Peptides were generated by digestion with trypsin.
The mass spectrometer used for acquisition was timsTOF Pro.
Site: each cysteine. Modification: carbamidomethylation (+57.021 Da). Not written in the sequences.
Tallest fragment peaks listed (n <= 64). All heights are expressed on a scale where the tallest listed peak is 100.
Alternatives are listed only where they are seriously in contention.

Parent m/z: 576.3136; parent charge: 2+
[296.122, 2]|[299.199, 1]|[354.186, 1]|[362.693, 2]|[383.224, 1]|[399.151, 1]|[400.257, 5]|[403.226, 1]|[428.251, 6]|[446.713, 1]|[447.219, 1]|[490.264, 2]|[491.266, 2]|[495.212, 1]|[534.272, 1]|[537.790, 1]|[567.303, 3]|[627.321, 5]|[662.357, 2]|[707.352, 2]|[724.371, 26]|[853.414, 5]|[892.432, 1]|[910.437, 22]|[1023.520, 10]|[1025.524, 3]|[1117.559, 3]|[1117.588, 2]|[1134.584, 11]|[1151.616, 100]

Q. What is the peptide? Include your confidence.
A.
1) KLGEPHSIDR [very strong, 99%]

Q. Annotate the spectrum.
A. 362.693 is y6++, 400.257 is a4, 403.226 is y3, 428.251 is b4, 446.713 is y8-H2O++, 447.219 is y8-H2O++ isotope, 490.264 is y4, 567.303 is prec-H2O++, 627.321 is y5, 662.357 is b6, 707.352 is y6-NH3, 724.371 is y6, 853.414 is y7, 892.432 is y8-H2O, 910.437 is y8, 1023.520 is y9, 1151.616 is prec

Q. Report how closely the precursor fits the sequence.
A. That is an error of +2.8 ppm, since the calculated m/z is 576.3120.

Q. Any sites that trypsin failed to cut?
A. The sequence shows 1: after K1.

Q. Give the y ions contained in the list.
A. y3, y4, y5, y6, y7, y8 and y9.

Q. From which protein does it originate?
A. Soluble lytic murein transglycosylase SdpA (sdpA, A0A0H3C7P1), residues 569 to 578.